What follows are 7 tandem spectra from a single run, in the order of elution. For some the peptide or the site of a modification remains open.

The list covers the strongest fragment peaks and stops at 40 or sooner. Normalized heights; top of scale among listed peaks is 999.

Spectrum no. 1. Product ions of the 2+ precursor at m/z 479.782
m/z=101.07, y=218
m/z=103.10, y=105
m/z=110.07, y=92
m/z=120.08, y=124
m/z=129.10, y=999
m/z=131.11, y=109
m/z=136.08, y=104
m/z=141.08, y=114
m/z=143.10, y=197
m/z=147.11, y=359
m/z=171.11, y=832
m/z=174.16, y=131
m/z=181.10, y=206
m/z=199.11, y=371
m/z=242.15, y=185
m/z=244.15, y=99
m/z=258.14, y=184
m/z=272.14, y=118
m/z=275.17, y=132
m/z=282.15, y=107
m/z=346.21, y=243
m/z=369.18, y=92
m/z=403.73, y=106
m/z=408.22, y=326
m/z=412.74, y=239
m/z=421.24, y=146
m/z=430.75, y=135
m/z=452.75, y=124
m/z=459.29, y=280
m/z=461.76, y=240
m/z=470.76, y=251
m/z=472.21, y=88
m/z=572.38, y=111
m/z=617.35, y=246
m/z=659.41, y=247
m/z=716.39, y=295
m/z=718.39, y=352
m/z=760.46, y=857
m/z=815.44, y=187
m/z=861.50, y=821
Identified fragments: {"y7": 760.46, "y8": 861.50, "b2": 199.11, "y1": 147.11, "y4": 459.29, "y6": 659.41, "y3": 346.21, "imm(Q)": 101.07, "b2-H2O": 181.10, "y2": 275.17, "y5": 572.38, "b3-H2O": 282.15, "b4-H2O": 369.18}
Leading candidate: PTTSILAQK [0.99]
Theoretical neutral mass: 957.5495 Da

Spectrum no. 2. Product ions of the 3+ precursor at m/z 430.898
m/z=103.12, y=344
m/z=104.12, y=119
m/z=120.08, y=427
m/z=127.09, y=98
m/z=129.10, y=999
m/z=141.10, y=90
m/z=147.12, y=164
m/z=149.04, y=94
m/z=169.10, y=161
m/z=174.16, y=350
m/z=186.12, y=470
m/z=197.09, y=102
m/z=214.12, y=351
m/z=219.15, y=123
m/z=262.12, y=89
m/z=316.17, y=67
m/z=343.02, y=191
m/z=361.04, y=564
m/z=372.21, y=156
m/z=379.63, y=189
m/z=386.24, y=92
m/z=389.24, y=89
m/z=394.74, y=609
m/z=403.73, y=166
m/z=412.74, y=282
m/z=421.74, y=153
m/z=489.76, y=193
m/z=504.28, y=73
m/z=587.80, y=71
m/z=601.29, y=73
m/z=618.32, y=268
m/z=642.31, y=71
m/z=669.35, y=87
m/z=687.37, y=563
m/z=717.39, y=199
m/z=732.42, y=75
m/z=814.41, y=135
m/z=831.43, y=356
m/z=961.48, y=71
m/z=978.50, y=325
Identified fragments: {"y1-H2O": 129.10, "a2": 186.12, "imm(F)": 120.08, "y7": 831.43, "b2": 214.12, "y8": 978.50, "y5": 618.32, "y6": 717.39, "y8++": 489.76, "y7-NH3": 814.41, "b2-NH3": 197.09, "y5-NH3": 601.29, "y4": 504.28, "y8-NH3": 961.48, "y10-NH3++": 587.80}
Leading candidate: VNVFNVNN(deam)NKK [0.80] / VNVFNVNNN(deam)KK [0.15]

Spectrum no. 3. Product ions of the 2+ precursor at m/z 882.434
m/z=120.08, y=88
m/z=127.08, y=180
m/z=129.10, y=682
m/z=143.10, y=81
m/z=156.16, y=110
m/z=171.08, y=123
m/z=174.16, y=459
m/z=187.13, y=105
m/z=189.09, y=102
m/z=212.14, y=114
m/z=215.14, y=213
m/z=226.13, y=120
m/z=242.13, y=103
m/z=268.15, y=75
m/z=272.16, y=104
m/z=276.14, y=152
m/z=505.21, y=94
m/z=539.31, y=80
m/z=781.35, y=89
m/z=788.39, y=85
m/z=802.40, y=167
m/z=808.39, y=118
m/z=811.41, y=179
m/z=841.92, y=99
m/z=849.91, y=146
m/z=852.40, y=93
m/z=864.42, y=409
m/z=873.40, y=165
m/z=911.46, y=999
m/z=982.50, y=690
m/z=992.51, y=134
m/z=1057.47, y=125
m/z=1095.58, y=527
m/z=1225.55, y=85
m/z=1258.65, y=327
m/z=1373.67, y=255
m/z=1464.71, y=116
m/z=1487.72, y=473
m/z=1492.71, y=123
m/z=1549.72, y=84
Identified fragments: {"y7": 911.46, "y8": 982.50, "y9": 1095.58, "y12": 1487.72, "y10": 1258.65, "y11": 1373.67, "b2": 276.14, "b2-CH4SO": 212.14, "b4": 505.21, "b6": 781.35, "b7-CH4SO": 788.39}
Leading candidate: M(ox)KNDYLAPAYEYLR isolated at M+1 [0.99]
Theoretical neutral mass: 1761.8396 Da

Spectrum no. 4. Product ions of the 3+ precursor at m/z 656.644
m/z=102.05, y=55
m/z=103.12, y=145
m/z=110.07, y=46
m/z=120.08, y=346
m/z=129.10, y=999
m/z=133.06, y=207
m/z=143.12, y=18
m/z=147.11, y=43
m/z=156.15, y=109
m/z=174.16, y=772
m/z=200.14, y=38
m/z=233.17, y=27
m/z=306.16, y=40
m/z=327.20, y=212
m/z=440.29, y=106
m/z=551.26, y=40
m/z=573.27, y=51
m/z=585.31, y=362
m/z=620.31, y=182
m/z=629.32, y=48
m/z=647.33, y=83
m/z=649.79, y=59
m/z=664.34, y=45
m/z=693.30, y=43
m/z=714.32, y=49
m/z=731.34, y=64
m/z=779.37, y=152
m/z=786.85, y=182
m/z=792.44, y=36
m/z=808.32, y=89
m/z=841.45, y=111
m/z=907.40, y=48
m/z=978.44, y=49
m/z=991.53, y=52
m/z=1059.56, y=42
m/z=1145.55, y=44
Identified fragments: {"imm(F)": 120.08, "b7": 841.45, "y7": 808.32, "a1": 102.05, "y9": 978.44, "y8": 907.40, "y6": 693.30, "b9": 1059.56, "y2": 306.16}
Leading candidate: ERDVDIIFAVDNSADMR isolated at M+2 [0.80]

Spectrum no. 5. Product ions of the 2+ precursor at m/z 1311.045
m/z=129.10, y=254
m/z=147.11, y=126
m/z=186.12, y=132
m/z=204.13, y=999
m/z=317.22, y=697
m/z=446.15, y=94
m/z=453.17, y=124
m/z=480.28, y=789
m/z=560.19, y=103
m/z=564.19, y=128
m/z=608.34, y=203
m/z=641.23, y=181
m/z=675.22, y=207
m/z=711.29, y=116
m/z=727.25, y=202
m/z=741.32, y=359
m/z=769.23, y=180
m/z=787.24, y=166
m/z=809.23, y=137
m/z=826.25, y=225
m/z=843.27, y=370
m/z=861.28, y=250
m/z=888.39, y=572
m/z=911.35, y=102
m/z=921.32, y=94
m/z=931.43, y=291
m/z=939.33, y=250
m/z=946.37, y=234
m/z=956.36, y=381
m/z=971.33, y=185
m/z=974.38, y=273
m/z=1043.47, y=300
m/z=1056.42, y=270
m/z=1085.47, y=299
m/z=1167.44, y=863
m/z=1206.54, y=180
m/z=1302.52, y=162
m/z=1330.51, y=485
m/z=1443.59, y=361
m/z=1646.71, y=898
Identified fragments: {"y2": 204.13, "y4": 480.28, "y3": 317.22, "b9-H2O": 956.36, "b8-H2O": 843.27, "int PVDEYH": 741.32, "b9": 974.38, "y1-H2O": 129.10, "b8": 861.28, "a9": 946.37, "b6": 675.22, "y5": 608.34, "b7-NH3": 787.24, "y2-H2O": 186.12, "y1": 147.11, "b5": 560.19, "b4": 446.15}
Leading candidate: TNDDNDEGIPVDEYHFC(mmts)QYLGK isolated at M+3 [0.90]
Theoretical neutral mass: 2617.0737 Da

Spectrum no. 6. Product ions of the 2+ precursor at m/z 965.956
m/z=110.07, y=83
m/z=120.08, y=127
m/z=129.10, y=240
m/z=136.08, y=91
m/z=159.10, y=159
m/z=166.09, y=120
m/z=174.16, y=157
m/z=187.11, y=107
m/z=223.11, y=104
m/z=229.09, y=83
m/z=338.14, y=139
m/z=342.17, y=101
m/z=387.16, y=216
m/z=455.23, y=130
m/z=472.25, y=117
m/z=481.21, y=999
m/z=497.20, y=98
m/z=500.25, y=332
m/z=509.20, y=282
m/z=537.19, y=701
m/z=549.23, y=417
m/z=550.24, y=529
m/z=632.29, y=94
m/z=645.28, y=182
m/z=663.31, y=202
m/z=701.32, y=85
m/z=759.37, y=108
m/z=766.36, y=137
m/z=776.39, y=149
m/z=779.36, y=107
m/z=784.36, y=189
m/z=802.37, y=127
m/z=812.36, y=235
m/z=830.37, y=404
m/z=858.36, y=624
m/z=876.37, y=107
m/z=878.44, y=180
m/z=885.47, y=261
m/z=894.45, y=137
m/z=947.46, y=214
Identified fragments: {"b5": 500.25, "b4": 387.16, "b6": 663.31, "b7": 776.39, "y3": 338.14, "imm(F)": 120.08, "y1": 166.09, "b7-NH3": 759.37, "y2": 223.11, "imm(Y)": 136.08}
Leading candidate: SANNIYISDTSLQSVDGF [0.90]
Theoretical neutral mass: 1929.8956 Da

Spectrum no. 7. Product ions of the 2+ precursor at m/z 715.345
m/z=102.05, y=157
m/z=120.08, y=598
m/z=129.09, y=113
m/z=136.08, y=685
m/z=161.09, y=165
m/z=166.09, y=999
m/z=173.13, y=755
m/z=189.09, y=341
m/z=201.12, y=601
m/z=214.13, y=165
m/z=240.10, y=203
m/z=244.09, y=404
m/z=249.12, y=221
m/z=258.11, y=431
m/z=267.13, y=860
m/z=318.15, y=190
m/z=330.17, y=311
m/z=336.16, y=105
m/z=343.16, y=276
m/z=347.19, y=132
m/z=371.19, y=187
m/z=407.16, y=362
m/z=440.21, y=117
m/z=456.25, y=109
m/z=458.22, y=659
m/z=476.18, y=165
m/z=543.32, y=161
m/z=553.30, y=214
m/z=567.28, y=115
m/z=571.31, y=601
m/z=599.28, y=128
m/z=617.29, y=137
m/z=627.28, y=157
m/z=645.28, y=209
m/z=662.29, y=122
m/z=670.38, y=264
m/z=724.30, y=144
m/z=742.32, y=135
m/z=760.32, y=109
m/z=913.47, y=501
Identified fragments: {"y1": 166.09, "y2": 267.13, "a2": 173.13, "imm(Y)": 136.08, "b4": 458.22, "b2": 201.12, "b5": 571.31, "imm(F)": 120.08, "b8": 913.47, "int EQ": 258.11, "int NE": 244.09, "int NEY": 407.16, "int ST": 189.09, "b3": 330.17, "int VNE": 343.16, "b6": 670.38, "y2-H2O": 249.12, "b5-H2O": 553.30, "int EQ-H2O": 240.10, "int LEQ": 371.19, "int ST-CO": 161.09, "imm(E)": 102.05, "b4-H2O": 440.21, "int IVNE": 456.25, "y6": 760.32, "y3-H2O": 336.16}
Leading candidate: SLEQIVNEYSTF [0.99]
Theoretical neutral mass: 1428.6773 Da

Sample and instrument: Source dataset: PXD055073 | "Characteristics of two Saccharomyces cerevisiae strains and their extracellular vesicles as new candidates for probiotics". The origin of the sample is Saccharomyces cerevisiae. Dried EV pellets were lysed in SDS/TCEP, alkylated with MMTS, processed by SP3 and digested with trypsin. Peptides ran on an Evosep One with an 88-min C18 gradient and an Orbitrap Exploris 480, positive-mode DDA with HCD. The sample: material: extracellular vesicles. Proteolytic enzyme: trypsin.